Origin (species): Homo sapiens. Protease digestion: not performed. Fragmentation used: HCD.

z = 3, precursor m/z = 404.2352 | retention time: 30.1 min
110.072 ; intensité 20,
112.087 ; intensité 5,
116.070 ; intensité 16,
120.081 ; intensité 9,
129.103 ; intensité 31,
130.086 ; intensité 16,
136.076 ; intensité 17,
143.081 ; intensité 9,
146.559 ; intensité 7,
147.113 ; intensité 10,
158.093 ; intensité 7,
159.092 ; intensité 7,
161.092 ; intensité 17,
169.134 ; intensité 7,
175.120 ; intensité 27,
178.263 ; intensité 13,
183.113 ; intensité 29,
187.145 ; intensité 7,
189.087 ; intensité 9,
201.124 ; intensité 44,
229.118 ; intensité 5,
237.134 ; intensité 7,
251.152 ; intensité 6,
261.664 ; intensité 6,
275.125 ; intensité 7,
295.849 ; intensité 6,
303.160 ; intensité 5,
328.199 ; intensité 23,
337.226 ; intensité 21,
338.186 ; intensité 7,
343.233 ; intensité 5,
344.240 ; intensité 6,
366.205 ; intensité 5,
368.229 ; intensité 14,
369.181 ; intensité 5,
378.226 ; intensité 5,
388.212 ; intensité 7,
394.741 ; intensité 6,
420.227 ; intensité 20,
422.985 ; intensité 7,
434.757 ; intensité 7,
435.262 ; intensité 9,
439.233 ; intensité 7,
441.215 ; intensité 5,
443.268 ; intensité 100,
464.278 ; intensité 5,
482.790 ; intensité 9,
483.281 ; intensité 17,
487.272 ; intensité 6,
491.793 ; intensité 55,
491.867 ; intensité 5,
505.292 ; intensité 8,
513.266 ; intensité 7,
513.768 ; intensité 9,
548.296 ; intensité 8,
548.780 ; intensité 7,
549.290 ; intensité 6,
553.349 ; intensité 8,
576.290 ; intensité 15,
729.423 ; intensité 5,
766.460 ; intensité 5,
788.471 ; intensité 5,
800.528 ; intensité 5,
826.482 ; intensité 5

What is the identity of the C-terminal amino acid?
R (arginine).

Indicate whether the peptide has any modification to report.
Nope.

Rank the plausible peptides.
EVPPDLTKRR
Match probability: 99%

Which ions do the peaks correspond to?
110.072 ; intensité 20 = unknown,
112.087 ; intensité 5 = immonium R-NH3,
116.070 ; intensité 16 = unknown,
120.081 ; intensité 9 = unknown,
129.103 ; intensité 31 = unknown,
130.086 ; intensité 16 = unknown,
136.076 ; intensité 17 = unknown,
143.081 ; intensité 9 = unknown,
146.559 ; intensité 7 = unknown,
147.113 ; intensité 10 = unknown,
158.093 ; intensité 7 = y1-NH3,
159.092 ; intensité 7 = unknown,
161.092 ; intensité 17 = unknown,
169.134 ; intensité 7 = unknown,
175.120 ; intensité 27 = y1,
178.263 ; intensité 13 = unknown,
183.113 ; intensité 29 = unknown,
187.145 ; intensité 7 = unknown,
189.087 ; intensité 9 = unknown,
201.124 ; intensité 44 = a2,
229.118 ; intensité 5 = b2,
237.134 ; intensité 7 = unknown,
251.152 ; intensité 6 = unknown,
261.664 ; intensité 6 = unknown,
275.125 ; intensité 7 = unknown,
295.849 ; intensité 6 = y7+++,
303.160 ; intensité 5 = unknown,
328.199 ; intensité 23 = y8+++,
337.226 ; intensité 21 = y5++,
338.186 ; intensité 7 = unknown,
343.233 ; intensité 5 = internal-LTK,
344.240 ; intensité 6 = unknown,
366.205 ; intensité 5 = unknown,
368.229 ; intensité 14 = unknown,
369.181 ; intensité 5 = unknown,
378.226 ; intensité 5 = unknown,
388.212 ; intensité 7 = unknown,
394.741 ; intensité 6 = y6++,
420.227 ; intensité 20 = unknown,
422.985 ; intensité 7 = unknown,
434.757 ; intensité 7 = y7-NH3++,
435.262 ; intensité 9 = unknown,
439.233 ; intensité 7 = unknown,
441.215 ; intensité 5 = unknown,
443.268 ; intensité 100 = y7++,
464.278 ; intensité 5 = unknown,
482.790 ; intensité 9 = y8-H2O++,
483.281 ; intensité 17 = y8-NH3++,
487.272 ; intensité 6 = unknown,
491.793 ; intensité 55 = y8++,
491.867 ; intensité 5 = unknown,
505.292 ; intensité 8 = unknown,
513.266 ; intensité 7 = unknown,
513.768 ; intensité 9 = unknown,
548.296 ; intensité 8 = unknown,
548.780 ; intensité 7 = unknown,
549.290 ; intensité 6 = unknown,
553.349 ; intensité 8 = unknown,
576.290 ; intensité 15 = unknown,
729.423 ; intensité 5 = unknown,
766.460 ; intensité 5 = unknown,
788.471 ; intensité 5 = y6,
800.528 ; intensité 5 = unknown,
826.482 ; intensité 5 = unknown